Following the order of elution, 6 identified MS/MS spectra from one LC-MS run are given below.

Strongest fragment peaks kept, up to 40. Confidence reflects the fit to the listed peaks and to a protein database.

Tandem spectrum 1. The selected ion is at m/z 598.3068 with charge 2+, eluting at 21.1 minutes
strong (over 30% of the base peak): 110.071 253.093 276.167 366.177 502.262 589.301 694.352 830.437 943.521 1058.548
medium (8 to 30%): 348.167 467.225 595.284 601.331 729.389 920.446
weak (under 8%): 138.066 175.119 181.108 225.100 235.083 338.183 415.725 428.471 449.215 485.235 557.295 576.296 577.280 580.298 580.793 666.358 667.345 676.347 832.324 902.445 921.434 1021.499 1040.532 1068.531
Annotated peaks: 175.12 [y(1) +R]; 276.17 [y(2) +T]; 502.26 [y(4) +PE]; 601.33 [y(5) +V]; 729.39 [y(6) +Q]; 830.44 [y(7) +T]; 415.73 [y(7)(2+)]; 943.52 [y(8) +I]; 1058.55 [y(9) +D]; 253.09 [b(2) +HD]; 366.18 [b(3) +I]; 467.23 [b(4) +T]; 595.28 [b(5) +Q]; 694.35 [b(6) +V]; 920.45 [b(8) +PE]; 1021.50 [b(9) +T]; 485.24 [y(4)-NH3]; 1040.53 [y(9)-H2O]; 235.08 [b(2)-H2O]; 348.17 [b(3)-H2O]; 449.22 [b(4)-H2O]; 676.35 [b(6)-H2O]; 902.45 [b(8)-H2O]; 225.10 [a(2)]; 338.18 [a(3)]; 666.36 [a(6)]; 589.30 [precursor-H2O(2+)]; 110.07 [immonium H]
Possible identities:
1. HDITQVPETR (99%)

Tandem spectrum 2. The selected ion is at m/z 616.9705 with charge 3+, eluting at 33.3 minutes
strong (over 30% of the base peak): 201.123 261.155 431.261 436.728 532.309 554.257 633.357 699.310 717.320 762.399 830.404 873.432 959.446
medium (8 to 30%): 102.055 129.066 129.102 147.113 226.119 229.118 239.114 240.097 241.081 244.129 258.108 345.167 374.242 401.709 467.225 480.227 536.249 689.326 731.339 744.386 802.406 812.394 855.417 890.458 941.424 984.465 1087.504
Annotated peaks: 147.11 [y(1) +K]; 261.16 [y(2) +N]; 374.24 [y(3) +I]; 431.26 [y(4) +G]; 532.31 [y(5) +T]; 633.36 [y(6) +T]; 762.40 [y(7) +E]; 890.46 [y(8) +Q]; 229.12 [b(2) +DI]; 467.23 [b(4) +TH]; 554.26 [b(5) +S]; 717.32 [b(6) +Y]; 830.40 [b(7) +L]; 959.45 [b(8) +E]; 480.23 [b(8)(2+)]; 1087.50 [b(9) +Q]; 129.10 [y(1)-H2O]; 244.13 [y(2)-NH3]; 744.39 [y(7)-H2O]; 873.43 [y(8)-NH3]; 436.73 [y(8)-H2O(2+)]; 536.25 [b(5)-H2O]; 699.31 [b(6)-H2O]; 812.39 [b(7)-H2O]; 201.12 [a(2)]; 689.33 [a(6)]; 802.41 [a(7)]; 239.11 [internal TH]; 240.10 [internal EQ-H2O]; 258.11 [internal EQ]; 102.06 [immonium E]
Possible identities:
1. DITHSYLEQETTGINK (99%)

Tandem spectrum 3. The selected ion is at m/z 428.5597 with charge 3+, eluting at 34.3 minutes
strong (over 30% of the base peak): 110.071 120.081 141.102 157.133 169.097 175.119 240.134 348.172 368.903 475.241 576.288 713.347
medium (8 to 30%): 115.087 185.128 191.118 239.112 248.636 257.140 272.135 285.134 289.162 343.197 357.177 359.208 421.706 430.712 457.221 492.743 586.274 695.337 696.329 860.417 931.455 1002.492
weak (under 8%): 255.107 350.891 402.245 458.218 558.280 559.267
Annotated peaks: 175.12 [y(1) +R]; 289.16 [y(2) +N]; 475.24 [y(3) +W]; 576.29 [y(4) +T]; 713.35 [y(5) +H]; 357.18 [y(5)(2+)]; 860.42 [y(6) +F]; 430.71 [y(6)(2+)]; 931.46 [y(7) +A]; 1002.49 [y(8) +A]; 185.13 [b(2) +AL]; 272.14 [y(2)-NH3]; 458.22 [y(3)-NH3]; 558.28 [y(4)-H2O]; 559.27 [y(4)-NH3]; 695.34 [y(5)-H2O]; 348.17 [y(5)-H2O(2+)]; 421.71 [y(6)-H2O(2+)]; 457.22 [y(7)-H2O(2+)]; 492.74 [y(8)-H2O(2+)]; 157.13 [a(2)]; 141.10 [internal PA-CO]; 169.10 [internal PA]; 239.11 [internal HT]; 240.13 [internal PAA]; 257.14 [internal FH-CO]; 285.13 [internal FH]; 110.07 [immonium H]; 120.08 [immonium F]
Possible identities:
1. ALPAAFHTWNR (99%)

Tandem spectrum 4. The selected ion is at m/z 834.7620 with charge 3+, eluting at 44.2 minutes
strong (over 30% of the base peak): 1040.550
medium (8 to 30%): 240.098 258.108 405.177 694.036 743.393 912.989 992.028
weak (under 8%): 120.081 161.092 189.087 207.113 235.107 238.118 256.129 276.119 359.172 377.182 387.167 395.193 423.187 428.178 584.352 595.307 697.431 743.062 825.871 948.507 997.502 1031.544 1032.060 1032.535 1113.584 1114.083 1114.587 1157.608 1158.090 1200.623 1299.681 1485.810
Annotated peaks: 584.35 [y(5)]; 697.43 [y(6) +L]; 1113.58 [y(10)]; 1200.62 [y(11) +S]; 1299.68 [y(12) +V]; 743.39 [y(14)(2+) +SV]; 912.99 [y(17)(2+) +PEL]; 948.51 [y(18)(2+) +A]; 992.03 [y(19)(2+) +S]; 1040.55 [y(20)(2+) +P]; 1114.08 [y(21)(2+) +F]; 743.06 [y(21)(3+)]; 1157.61 [y(22)(2+) +S]; 189.09 [b(2) +ST]; 276.12 [b(3) +S]; 423.19 [b(4) +F]; 1031.54 [y(20)-H2O(2+)]; 258.11 [b(3)-H2O]; 405.18 [b(4)-H2O]; 161.09 [a(2)]; 395.19 [a(4)]; 207.11 [internal SF-CO]; 235.11 [internal SF]; 238.12 [internal PSA-H2O]; 256.13 [internal PSA]; 595.31 [internal PSAPEL]; 120.08 [immonium F]; 1114.59 [y(21)(2+) M+1]
Possible identities:
1. STSFPSAPELSVVSASEELPRPSK (99%)

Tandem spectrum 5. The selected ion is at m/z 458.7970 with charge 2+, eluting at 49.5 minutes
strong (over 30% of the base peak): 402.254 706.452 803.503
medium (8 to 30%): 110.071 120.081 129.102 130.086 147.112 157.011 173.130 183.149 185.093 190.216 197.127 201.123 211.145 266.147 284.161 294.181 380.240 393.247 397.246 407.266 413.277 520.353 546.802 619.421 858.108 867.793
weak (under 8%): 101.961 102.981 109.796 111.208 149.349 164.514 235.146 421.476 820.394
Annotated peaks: 147.11 [y(1) +K]; 294.18 [y(2) +F]; 407.27 [y(3) +L]; 520.35 [y(4) +L]; 619.42 [y(5) +V]; 706.45 [y(6) +S]; 803.50 [y(7) +P]; 402.25 [y(7)(2+)]; 211.15 [b(2) +LP]; 397.25 [b(4) +SV]; 129.10 [y(1)-H2O]; 130.09 [y(1)-NH3]; 393.25 [y(7)-H2O(2+)]; 183.15 [a(2)]; 185.09 [internal PS]; 284.16 [internal PSV]; 413.28 [internal SVLL]; 120.08 [immonium F]
Possible identities:
1. LPSVLLFK (99%)

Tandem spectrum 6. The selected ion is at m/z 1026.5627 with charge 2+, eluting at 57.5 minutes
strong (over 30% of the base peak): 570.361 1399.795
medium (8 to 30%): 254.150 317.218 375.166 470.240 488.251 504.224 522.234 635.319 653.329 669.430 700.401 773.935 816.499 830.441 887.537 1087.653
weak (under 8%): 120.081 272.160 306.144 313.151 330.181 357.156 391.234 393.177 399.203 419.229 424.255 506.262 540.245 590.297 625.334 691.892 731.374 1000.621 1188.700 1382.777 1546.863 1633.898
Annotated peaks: 317.22 [y(3) +GIK]; 570.36 [y(6) +PGV]; 669.43 [y(7) +V]; 816.50 [y(8) +F]; 887.54 [y(9) +A]; 1000.62 [y(10) +L]; 1087.65 [y(11) +S]; 1188.70 [y(12) +T]; 1399.80 [y(14) +PN]; 700.40 [y(14)(2+)]; 1546.86 [y(15) +F]; 773.94 [y(15)(2+)]; 1633.90 [y(16) +S]; 272.16 [b(3) +ISA]; 419.23 [b(4) +F]; 506.26 [b(5) +S]; 653.33 [b(6) +F]; 1382.78 [y(14)-NH3]; 691.89 [y(14)-NH3(2+)]; 254.15 [b(3)-H2O]; 488.25 [b(5)-H2O]; 635.32 [b(6)-H2O]; 391.23 [a(4)]; 625.33 [a(6)]; 306.14 [internal SAF]; 313.15 [internal PNT]; 393.18 [internal SAFS]; 424.26 [internal PGVGI]; 120.08 [immonium F]
Possible identities:
1. ISAFSFPNTSLAFVPGVGIK (99%)

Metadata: Sample conditions: run type: standard. Frag. method: HCD. Sample: chemically synthesised peptides.